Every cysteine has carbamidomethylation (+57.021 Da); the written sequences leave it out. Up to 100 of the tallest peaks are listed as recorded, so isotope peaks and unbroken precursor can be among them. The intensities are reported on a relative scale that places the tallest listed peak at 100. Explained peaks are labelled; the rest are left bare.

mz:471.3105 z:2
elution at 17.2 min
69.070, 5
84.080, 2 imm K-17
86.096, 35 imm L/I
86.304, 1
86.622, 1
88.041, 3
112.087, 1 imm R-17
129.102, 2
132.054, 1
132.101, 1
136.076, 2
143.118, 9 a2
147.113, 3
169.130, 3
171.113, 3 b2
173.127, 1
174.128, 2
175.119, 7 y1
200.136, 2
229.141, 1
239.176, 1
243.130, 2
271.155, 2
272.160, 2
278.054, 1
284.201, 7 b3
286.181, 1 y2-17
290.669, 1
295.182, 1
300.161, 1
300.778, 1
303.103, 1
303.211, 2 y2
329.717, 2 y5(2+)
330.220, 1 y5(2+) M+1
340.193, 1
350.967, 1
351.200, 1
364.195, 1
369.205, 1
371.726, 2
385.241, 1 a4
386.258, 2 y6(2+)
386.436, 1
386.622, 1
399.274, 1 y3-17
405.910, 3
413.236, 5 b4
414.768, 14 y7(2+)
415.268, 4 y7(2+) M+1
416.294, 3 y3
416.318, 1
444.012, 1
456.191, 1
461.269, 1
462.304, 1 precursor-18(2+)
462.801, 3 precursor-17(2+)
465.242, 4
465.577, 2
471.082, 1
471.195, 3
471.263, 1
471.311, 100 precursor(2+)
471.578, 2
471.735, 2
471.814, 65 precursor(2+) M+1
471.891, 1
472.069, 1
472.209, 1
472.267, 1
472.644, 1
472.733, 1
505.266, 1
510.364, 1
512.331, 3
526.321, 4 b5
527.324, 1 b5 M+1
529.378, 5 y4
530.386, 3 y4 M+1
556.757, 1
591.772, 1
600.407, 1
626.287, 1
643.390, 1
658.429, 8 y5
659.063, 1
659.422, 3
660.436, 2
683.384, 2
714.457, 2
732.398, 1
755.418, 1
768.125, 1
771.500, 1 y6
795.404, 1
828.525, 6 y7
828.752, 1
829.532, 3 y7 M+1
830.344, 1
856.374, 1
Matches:
1) IGIEIIKR (high, 99%)
Modifications: none
Molecular formula: C43H80N12O11
Matched intensity: 75%
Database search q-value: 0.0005
Measured neutral mass: 940.606 Da
Stretches of unproven order: none

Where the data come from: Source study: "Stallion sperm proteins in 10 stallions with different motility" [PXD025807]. Biological source: Equus caballus. Sample conditions: material: spermatozoa; method: reversed-phase UHPLC, positive ESI, Q-TOF, auto MS/MS, label-free. The proteins were cleaved with trypsin. The data were collected using CID fragmentation.